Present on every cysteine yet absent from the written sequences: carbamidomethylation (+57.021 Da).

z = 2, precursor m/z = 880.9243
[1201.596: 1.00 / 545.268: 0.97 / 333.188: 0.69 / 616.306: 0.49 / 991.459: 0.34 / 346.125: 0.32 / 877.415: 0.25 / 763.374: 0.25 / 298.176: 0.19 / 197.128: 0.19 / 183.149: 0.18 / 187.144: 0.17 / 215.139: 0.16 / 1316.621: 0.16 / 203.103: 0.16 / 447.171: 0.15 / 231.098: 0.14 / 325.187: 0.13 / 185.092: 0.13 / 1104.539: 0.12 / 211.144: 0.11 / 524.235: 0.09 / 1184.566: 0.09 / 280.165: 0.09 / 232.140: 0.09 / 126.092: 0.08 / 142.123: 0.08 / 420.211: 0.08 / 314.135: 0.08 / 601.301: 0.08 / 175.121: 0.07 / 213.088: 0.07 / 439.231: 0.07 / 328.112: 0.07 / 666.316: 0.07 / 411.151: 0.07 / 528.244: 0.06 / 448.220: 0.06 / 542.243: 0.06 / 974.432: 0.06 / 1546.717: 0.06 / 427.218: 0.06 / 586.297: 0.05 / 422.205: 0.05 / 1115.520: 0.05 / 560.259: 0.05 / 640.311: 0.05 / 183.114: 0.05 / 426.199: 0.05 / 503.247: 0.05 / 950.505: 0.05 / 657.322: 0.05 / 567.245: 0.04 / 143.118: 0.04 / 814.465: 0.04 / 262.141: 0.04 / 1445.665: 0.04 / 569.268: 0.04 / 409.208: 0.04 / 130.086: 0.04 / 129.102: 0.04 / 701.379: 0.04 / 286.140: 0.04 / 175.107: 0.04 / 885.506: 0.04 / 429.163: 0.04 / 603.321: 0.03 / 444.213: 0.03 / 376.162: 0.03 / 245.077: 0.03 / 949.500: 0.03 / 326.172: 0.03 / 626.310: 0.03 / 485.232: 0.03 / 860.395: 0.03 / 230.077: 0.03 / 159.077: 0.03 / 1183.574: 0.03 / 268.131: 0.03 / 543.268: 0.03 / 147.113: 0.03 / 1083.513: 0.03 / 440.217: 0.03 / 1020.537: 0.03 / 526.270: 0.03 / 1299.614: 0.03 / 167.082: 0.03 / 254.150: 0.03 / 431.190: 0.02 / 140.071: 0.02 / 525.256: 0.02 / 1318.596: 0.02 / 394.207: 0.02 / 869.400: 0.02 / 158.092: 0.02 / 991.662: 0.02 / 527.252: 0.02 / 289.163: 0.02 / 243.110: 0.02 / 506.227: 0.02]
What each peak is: y1 +R = 175.121 | y2 +G = 232.140 | y3 +T = 333.188 | y4 +D = 448.220 | y5 +P = 545.268 | y6 +A = 616.306 | y7 +F = 763.374 | y8 +N = 877.415 | y9 +N = 991.459 | y10 +L = 1104.539 | y11 +P = 1201.596 | y11^2 = 601.301 | y12 +D = 1316.621 | y13 +E = 1445.665 | y14 +T = 1546.717 | b2 +IT = 215.139 | b5 +TED = 560.259 | y1-NH3 = 158.092 | y4-NH3 = 431.190 | y5-H2O = 527.252 | y5-NH3 = 528.244 | y8-NH3 = 860.395 | y9-NH3 = 974.432 | y11-NH3 = 1184.566 | b2-H2O = 197.128 | b3-H2O = 298.176 | b4-H2O = 427.218 | b5-H2O = 542.243 | a2 = 187.144 | int. TG = 159.077 | int. TT-CO = 175.107 | int. PL-CO = 183.149 | int. DP-CO = 185.092 | int. TT = 203.103 | int. PL = 211.144 | int. DP = 213.088 | int. TE = 231.098 | int. ED = 245.077 | int. PDT = 314.135 | int. PLN = 325.187 | int. DPL = 326.172 | int. TED-H2O = 328.112 | int. TED = 346.125 | int. NNF = 376.162 | int. PLNN = 439.231 | int. DPLN = 440.217 | int. TTED = 447.171 | int. PLNNF = 586.297
Peptide call: ITTEDPLNNFAPDTGR [secure, 99%]
Elemental formula: C75H117N21O28
Matched intensity: 78%
Backbone bonds with an ion: 14 of 15
Neutral mass: 1759.834 Da
Residues the ladder does not order: I1-T2

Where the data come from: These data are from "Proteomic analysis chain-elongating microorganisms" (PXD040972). A chain-elongating enrichment culture dominated by Clostridium kluyveri was grown in batch bioreactors with ethanol as the only substrate (or with added acetate or butyrate) to test whether the catabolic stoichiometry shifts, for example to direct ethanol-to-hexanoate conversion. Whole-cell shotgun proteomics compared biomass from the inoculum with samples taken at the start of later metabolic phases of the ethanol-only batch, each injected in technical replicate. The sample: organism: Clostridium kluyveri-dominated enrichment culture; material: cell pellet; medium: mineral medium. Peptides were produced with trypsin as the protease. Recorded with HCD fragmentation (instrument: Q Exactive).